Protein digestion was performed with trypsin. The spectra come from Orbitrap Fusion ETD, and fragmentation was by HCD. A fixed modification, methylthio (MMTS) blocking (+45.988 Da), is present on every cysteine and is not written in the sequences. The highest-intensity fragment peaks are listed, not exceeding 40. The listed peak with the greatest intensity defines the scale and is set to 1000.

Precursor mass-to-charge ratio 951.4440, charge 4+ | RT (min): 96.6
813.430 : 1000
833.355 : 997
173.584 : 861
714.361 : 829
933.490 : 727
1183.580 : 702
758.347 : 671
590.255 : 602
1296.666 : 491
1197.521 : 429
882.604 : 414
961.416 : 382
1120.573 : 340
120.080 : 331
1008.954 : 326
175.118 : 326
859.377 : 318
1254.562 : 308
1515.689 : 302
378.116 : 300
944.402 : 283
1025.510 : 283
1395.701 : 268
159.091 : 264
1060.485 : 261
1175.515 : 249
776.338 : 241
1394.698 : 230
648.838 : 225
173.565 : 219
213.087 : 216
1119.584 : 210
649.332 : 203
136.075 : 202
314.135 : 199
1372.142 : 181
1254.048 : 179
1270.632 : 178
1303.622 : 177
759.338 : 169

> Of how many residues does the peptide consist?
Residue count: 33.

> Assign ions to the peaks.
159.091 immonium W
175.118 y_1
213.087 internal PD
314.135 internal PTD
378.116 internal LCD
590.255 y_5
648.838 b_12++
714.361 b_6
758.347 y_13++
776.338 y_6
813.430 b_7
833.355 y_7
859.377 y_15++
961.416 y_8
1008.954 y_17++
1025.510 b_9
1060.485 y_9
1175.515 y_10
1183.580 b_11
1197.521 y_20++
1254.048 y_21++
1296.666 b_12
1372.142 b_24++
1515.689 y_13

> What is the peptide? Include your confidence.
IMRPTDVPDTGLLCDLLWSDPDKDVQGWGENDR (firm, 99%)

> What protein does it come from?
Serine/threonine-protein phosphatase PP1-beta catalytic subunit (Ppp1cb, P62141), residues 188 to 220.